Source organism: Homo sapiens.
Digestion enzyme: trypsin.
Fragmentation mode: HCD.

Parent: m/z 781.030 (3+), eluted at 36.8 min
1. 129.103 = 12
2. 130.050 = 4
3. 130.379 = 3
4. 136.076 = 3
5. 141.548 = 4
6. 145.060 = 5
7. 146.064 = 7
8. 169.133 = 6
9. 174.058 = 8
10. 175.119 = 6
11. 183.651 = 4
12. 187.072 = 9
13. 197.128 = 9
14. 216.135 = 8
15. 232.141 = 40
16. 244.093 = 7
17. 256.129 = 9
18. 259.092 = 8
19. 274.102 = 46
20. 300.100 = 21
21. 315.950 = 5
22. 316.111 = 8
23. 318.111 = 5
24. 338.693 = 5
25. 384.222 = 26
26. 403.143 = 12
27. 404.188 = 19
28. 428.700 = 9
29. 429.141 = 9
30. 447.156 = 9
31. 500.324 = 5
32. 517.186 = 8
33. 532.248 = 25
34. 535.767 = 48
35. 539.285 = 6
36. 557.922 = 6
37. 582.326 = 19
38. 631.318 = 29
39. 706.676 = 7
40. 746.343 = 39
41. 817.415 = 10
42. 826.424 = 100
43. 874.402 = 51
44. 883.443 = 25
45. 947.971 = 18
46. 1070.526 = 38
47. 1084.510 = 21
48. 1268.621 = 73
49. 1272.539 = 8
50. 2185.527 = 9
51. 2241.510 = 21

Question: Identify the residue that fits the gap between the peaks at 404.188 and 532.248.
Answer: The gap equals 128.060 and corresponds to glutamine (Q), which has a residue mass of 128.059.

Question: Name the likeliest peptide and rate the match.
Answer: (ac)-MSGEENPASKPTPVQDVQGDGR (prob. 99%)

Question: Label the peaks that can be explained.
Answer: y1 at 175.119, y2 at 232.141, y4 at 404.188, y5 at 532.248, y6 at 631.318, y7 at 746.343, y8 at 874.402, y10 at 1070.526, y10²⁺ at 535.767, y12 at 1268.621, y16²⁺ at 826.424, y17²⁺ at 883.443, y18²⁺ at 947.971, y21²⁺ at 1084.510, b1 at 174.058, b3 at 318.111, b4 at 447.156, y8-H2O²⁺ at 428.700, y16-H2O²⁺ at 817.415, b3-H2O at 300.100, b4-H2O at 429.141, a1 at 146.064, internal SG at 145.060, internal PV-CO at 169.133, internal GE at 187.072, internal PV at 197.128, internal SK at 216.135, internal EN at 244.093, internal PAS at 256.129, internal EE at 259.092, internal SGE at 274.102, internal PASK at 384.222, internal SGEE at 403.143, internal PVQDV at 539.285, internal PASKPT at 582.326

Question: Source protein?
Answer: Platelet-activating factor acetylhydrolase IB subunit alpha1 (PAFAH1B3, Q15102), residues 1 to 22.

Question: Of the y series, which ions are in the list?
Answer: y1, y2, y4, y5, y6, y7, y8, y10, y12, y16, y17, y18 and y21.